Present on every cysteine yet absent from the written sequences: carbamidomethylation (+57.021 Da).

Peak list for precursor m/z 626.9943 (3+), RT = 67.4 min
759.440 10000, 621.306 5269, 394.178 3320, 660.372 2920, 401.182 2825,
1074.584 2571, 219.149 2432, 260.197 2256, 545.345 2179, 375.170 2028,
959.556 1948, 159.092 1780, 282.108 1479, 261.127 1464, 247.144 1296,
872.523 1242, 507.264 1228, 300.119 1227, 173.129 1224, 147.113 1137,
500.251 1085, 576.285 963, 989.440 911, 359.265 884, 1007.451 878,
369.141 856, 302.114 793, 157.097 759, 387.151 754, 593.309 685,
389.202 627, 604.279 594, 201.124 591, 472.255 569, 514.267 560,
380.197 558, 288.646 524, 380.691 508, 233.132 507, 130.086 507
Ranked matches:
1. FVM[Oxidation]LNPSDSIVDWVLK (99%)
Modified residues: oxidation on M3; Mass error: +0.7 ppm; Bonds covered: 13 of 15; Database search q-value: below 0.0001; Protein's organism: Cupriavidus necator; Measured neutral mass: 1877.961 Da
Explained peaks:
130.086  y1-NH3+
147.113  y1+
159.092  immonium W
173.129  int SI-CO
201.124  int SI
219.149  a2+
233.132  int M[Oxidation]L-CO
247.144  b2+
260.197  y2+
261.127  int M[Oxidation]L
282.108  int PSD-H2O
300.119  int PSD
302.114  int DW
359.265  y3+
375.170  int M[Oxidation]LN
387.151  int PSDS
394.178  b3+
401.182  int VDW
500.251  int VDWV
507.264  b4+
514.267  int IVDW
545.345  y4+
593.309  a5+
604.279  b5-NH3+
621.306  b5+
660.372  y5+
759.440  y6+
872.523  y7+
959.556  y8+
989.440  b9-H2O+
1007.451  b9+
1074.584  y9+

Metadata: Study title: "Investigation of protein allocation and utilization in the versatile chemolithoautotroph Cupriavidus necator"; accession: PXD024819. Organism: Cupriavidus necator H16. Enzyme: trypsin. Fragment spectra were generated by HCD and measured on Q Exactive HF.